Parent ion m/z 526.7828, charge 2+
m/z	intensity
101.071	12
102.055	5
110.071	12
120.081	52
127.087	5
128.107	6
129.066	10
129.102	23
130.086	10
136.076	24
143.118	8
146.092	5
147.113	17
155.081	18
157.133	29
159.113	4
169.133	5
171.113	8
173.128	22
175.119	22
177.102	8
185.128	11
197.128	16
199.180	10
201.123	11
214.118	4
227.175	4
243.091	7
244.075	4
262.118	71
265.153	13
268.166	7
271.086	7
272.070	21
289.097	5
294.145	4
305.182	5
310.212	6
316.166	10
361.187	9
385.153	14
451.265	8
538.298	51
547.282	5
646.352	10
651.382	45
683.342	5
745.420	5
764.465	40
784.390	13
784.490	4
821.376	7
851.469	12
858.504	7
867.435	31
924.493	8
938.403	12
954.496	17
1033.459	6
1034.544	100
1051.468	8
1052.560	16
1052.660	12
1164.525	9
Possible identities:
#1 QC(cam)LLSYIR [0.99]
Formula: C46H77N13O13S
Monoisotopic mass: 1051.5485 Da
Precursor mass error: +2.5 ppm
Bond coverage: 6 of 7
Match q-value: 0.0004
Measured neutral mass: 1051.551 Da
Order not fixed by the main ion series: Y6-I7
Fragment assignments: [(538.298, "y4"), (651.382, "y5"), (764.465, "y6"), (136.076, "Y immonium"), (175.119, "y1"), (272.070, "b2-NH3"), (1052.560, "precursor"), (385.153, "b3-NH3"), (101.071, "a1"), (451.265, "y3"), (924.493, "y7"), (271.086, "b2-H2O"), (289.097, "b2")]

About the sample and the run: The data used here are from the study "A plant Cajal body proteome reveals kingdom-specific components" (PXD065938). The sample is from Nicotiana benthamiana. Experimental condition: material: leaf nuclear fractions and isolated Cajal bodies; extract: fluorescence-activated sorted nuclei and particles, crosslink reversed; method: label-free, Orbitrap Exploris 480, top20 HCD; pooled peak list. Proteolysis was carried out with trypsin. The software merged each recognised isotope cluster into one peak at charge 1.